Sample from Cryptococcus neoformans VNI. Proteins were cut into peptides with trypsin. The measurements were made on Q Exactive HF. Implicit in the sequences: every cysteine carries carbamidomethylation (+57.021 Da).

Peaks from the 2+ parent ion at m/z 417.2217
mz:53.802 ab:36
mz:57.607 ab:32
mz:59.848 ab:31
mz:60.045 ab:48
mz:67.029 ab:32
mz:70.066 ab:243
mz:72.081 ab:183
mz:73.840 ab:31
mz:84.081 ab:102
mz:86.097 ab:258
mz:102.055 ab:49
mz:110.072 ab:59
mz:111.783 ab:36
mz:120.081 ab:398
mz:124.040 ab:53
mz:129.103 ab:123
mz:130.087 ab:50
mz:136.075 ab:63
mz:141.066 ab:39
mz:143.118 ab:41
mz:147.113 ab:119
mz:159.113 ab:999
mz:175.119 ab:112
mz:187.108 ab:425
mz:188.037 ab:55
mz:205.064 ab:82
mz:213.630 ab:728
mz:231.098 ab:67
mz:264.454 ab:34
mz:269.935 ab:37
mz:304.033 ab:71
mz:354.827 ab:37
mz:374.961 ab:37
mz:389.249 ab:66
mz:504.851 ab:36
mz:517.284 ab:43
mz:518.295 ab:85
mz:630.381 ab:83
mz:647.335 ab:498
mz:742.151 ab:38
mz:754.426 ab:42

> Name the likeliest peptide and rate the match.
#1 SVEETIR - good, 95%

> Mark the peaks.
a1 60.045 | imm V 72.081 | imm L/I 86.097 | imm E 102.055 | a2 159.113 | y1 175.119 | b2 187.108 | internal-ET 231.098 | y3 389.249 | y4 518.295 | y5 647.335

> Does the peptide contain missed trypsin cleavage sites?
Count: 0.